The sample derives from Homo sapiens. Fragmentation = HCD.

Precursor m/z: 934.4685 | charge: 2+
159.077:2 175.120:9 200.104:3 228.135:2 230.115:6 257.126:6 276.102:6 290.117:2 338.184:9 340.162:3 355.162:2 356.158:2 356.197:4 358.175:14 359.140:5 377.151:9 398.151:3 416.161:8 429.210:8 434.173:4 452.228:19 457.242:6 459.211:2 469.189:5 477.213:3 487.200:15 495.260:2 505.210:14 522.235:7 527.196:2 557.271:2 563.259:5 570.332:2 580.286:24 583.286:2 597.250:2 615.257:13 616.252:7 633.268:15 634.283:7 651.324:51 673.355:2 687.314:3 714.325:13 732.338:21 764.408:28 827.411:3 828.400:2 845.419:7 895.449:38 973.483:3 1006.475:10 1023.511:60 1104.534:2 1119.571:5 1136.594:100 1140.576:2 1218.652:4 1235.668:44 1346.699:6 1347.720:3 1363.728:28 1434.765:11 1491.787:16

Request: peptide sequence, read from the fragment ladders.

Precursor: m/z 934.4685; charge: 2+; neutral mass: 1866.922 Da.

y series, C-terminal end first, starting from the mass of water plus a proton (19.018):
y1 175.120: +156.102 = R
y2 338.184: +163.064 = Y
y3 452.228: +114.044 = N
y4 580.286: +128.058 = Q
y5 651.324: +71.038 = A
y6 764.408: +113.084 = L/I
y7 895.449: +131.041 = M
y8 1023.511: +128.062 = Q
y9 1136.594: +113.083 = L/I
y10 1235.668: +99.074 = V
y11 1363.728: +128.060 = Q
y12 1434.765: +71.037 = A
y13 1491.787: +57.022 = G
From the last y ion to the whole peptide (MH+): 376.14 = an open gap

From a start of one proton (1.007), the b ions read from the N-terminal end:
b 276.102: +275.095 = possibly M(+15.99) + Q
b 377.151: +101.049 = T
b 434.173: +57.022 = G
b 505.210: +71.037 = A
b 633.268: +128.058 = Q
b 732.338: +99.070 = V
b 845.419: +113.081 = L/I
b 973.483: +128.064 = Q

So far the sequence reads <275.095>TGAQVLQMLAQNYR, with masses in place of the unread parts. Any L could be I.

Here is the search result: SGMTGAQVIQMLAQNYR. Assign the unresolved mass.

SGM accounts for the 275.095 gap (calc. 275.094).
Calculated mass 1866.908 Da; observed 1866.922 Da.

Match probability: 99%
Explained peaks:
175.120,y1
338.184,y2
452.228,y3
580.286,y4
651.324,y5
764.408,y6
895.449,y7
1023.511,y8
1136.594,y9
1235.668,y10
1363.728,y11
1434.765,y12
1491.787,y13
276.102,b3
377.151,b4
434.173,b5
505.210,b6
633.268,b7
732.338,b8
845.419,b9
973.483,b10
563.259,y4-NH3
1006.475,y8-NH3
1119.571,y9-NH3
1346.699,y11-NH3
359.140,b4-H2O
416.161,b5-H2O
487.200,b6-H2O
615.257,b7-H2O
714.325,b8-H2O
827.411,b9-H2O
828.400,b9-NH3
477.213,a6
159.077,TG internal
200.104,AQ internal
228.135,QV internal
230.115,TGA internal
257.126,GAQ internal
290.117,GMT internal
356.197,GAQV internal
358.175,TGAQ internal